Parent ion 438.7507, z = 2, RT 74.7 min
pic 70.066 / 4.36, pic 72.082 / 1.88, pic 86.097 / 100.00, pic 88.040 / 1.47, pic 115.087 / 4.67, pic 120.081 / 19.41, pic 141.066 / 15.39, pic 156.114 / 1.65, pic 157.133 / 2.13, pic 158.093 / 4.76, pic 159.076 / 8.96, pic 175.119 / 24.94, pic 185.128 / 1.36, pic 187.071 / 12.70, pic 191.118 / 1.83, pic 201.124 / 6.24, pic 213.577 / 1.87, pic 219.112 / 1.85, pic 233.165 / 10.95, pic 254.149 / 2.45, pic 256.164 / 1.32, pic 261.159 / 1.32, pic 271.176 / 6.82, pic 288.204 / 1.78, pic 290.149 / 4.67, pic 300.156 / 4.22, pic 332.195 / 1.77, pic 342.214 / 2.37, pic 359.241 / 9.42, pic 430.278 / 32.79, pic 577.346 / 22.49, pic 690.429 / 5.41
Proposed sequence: ADLFAAIR
Probability correct: 99%
Formula: C40H65N11O11; Share of listed intensity explained: 88%; Precursor neutral mass: 875.487 Da
Peak assignments: immonium L/I 86.097, y4 430.278, y1 175.119, y5 577.346, immonium F 120.081, b2 187.071, internal LF-CO 233.165, y3 359.241, a2 159.076, y2-NH3 271.176, y6 690.429, y1-NH3 158.093, internal FAA 290.149, b3 300.156, y3-NH3 342.214, internal AI-CO 157.133, internal FA 219.112, internal FA-CO 191.118, y2 288.204, internal LFA 332.195, immonium D 88.040, internal AI 185.128, internal AAI 256.164, internal LF 261.159

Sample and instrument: Sample origin: Microbacterium sp. LEw-1055. Experimental condition: strain: Viu22. Proteolysis was carried out with trypsin. Tandem mass spectra were obtained on Q Exactive HF.